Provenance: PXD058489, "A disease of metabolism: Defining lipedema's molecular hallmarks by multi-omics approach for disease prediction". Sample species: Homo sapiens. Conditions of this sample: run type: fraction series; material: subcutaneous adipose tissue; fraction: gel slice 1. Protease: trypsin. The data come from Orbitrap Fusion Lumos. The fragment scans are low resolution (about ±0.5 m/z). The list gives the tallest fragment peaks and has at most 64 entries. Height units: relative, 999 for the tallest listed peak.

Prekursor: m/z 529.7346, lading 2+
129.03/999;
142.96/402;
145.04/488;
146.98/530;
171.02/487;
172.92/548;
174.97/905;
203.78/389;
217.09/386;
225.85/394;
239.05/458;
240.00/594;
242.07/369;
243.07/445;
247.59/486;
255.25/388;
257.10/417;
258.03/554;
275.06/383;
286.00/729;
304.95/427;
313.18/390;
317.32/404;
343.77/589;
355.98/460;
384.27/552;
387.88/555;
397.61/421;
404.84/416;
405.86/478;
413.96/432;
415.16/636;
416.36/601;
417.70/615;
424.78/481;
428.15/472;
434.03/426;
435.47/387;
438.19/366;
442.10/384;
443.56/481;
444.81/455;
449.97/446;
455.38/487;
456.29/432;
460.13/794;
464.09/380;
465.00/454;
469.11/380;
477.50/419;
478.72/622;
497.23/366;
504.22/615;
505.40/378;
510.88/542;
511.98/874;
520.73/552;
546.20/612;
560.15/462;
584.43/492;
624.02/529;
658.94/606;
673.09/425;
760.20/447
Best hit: SGGDAGGGGGPGGR (probable, 90%)
PTMs: none | Calculated monoisotopic mass: 1057.4537 Da | Precursor error: +0.9 ppm | Bonds covered: 3 of 13 | Source protein: Isoform 2 of NEDD8-conjugating enzyme Ubc12 (UBE2M, P61081-2) | Neutral mass: 1057.455 Da | Order not fixed by the main ion series: S1-G2, G3-G10, P11-G13
Marked peaks: b2 145.04, y1 174.97, p-H2O 2+ 520.73, b10 673.09